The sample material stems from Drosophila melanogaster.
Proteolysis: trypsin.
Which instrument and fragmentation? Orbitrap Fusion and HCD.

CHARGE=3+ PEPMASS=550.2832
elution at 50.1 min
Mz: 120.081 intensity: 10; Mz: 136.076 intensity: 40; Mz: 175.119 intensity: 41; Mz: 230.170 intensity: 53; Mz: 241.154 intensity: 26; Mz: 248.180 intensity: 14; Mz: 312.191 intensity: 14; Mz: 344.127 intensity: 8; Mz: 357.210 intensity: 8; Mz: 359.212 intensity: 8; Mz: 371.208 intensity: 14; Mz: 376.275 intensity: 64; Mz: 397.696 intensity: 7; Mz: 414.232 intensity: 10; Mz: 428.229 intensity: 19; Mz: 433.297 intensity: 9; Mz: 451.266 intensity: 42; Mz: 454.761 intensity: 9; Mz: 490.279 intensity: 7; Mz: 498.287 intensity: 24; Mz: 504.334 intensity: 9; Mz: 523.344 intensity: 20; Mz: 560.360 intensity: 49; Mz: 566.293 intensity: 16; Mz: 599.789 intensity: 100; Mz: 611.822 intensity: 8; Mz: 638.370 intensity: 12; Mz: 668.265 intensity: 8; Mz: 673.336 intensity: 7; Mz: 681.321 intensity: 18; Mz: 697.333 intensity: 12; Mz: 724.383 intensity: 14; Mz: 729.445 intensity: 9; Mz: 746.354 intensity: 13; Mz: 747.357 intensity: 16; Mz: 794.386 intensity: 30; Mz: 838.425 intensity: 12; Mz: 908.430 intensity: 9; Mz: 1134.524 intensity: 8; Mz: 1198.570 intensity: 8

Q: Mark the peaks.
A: 175.119 (y1 +R); 451.266 (y3 +YI); 566.293 (y4 +D); 697.333 (y5 +M); 794.386 (y6 +P); 397.696 (y6++); 908.430 (y7 +N); 1134.524 (y9 +PE); 359.212 (b1 +(tmt)-E); 371.208 (b4++ +RPE); 428.229 (b5++ +N); 1198.570 (b8 +PMD); 599.789 (b8++); 681.321 (b9++ +Y); 498.287 (b2-NH3); 724.383 (b4-NH3); 838.425 (b5-NH3); 344.127 (int. PMD); 136.076 (Y immonium); 230.170 (whole tag)

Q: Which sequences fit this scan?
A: (tmt)-ERPENPMDYIR (prob. 0.99)